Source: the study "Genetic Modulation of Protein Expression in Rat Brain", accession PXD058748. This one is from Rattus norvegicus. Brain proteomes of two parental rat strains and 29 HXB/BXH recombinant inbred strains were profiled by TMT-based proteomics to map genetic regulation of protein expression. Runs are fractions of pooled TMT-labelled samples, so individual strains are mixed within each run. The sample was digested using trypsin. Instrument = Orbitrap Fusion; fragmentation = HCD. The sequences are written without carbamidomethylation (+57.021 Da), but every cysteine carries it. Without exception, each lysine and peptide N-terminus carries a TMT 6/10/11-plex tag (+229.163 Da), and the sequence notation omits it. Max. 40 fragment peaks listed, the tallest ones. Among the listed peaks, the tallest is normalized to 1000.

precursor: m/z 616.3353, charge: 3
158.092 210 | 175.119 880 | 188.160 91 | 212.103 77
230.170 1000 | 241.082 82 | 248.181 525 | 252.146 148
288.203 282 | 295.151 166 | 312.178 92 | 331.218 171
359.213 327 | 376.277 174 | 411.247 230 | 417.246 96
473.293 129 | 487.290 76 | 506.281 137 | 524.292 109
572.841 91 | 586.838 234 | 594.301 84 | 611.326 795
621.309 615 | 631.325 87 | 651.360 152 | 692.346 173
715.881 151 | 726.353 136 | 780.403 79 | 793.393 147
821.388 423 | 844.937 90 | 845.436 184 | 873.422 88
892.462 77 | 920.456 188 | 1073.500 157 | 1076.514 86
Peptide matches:
1. KEQEAQEEELR, weak, 60%
2. EAQKQEEEELR, weak, 40%
The fragments do not clearly separate these candidates.
Ion assignments (first sequence): 158.092 is y1-NH3+ | 175.119 is y1+ | 230.170 is tag ion | 288.203 is y2+ | 417.246 is y3+ | 487.290 is b4++ | 586.838 is b6++ | 651.360 is b7++ | 715.881 is b8++ | 780.403 is b9++